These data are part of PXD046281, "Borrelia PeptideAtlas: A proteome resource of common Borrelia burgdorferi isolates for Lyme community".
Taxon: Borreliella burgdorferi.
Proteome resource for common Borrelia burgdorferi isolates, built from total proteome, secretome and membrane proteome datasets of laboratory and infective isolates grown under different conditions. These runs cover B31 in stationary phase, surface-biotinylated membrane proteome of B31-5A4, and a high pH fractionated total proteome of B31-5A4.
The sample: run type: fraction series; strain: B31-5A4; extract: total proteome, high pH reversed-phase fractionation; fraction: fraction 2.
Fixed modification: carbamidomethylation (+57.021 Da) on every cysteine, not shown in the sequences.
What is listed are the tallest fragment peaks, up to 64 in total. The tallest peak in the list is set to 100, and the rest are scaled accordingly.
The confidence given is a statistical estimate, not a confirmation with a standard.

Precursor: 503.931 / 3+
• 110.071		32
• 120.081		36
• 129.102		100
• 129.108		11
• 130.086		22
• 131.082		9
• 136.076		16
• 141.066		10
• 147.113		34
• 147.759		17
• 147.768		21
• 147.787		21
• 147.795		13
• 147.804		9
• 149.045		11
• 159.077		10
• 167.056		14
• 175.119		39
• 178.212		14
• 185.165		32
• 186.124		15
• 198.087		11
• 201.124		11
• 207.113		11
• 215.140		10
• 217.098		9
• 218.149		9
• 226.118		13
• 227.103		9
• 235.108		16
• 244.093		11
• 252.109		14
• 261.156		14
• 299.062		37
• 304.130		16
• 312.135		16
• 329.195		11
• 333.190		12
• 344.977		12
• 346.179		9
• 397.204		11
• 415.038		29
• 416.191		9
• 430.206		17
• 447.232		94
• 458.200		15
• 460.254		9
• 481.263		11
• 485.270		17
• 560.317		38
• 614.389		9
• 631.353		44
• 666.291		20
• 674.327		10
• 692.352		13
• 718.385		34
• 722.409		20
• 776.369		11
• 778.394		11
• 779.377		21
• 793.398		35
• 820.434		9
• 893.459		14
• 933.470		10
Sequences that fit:
#1 [Acetyl]-QIYIAFTKLY[Phospho]K, probability 90%
#2 [Acetyl]-QIYIAFT[Phospho]KLYK, probability 5%
Fragment matches under the best match:
ion	m/z
y1-18	129.102
b3	447.232
b5	631.353
b4	560.317
Imm-F	120.081
y1	147.113
y1-17	130.086
b3-17	430.206
Imm-Y	136.076
y3^2+	252.109
b6	778.394
y7-17	933.470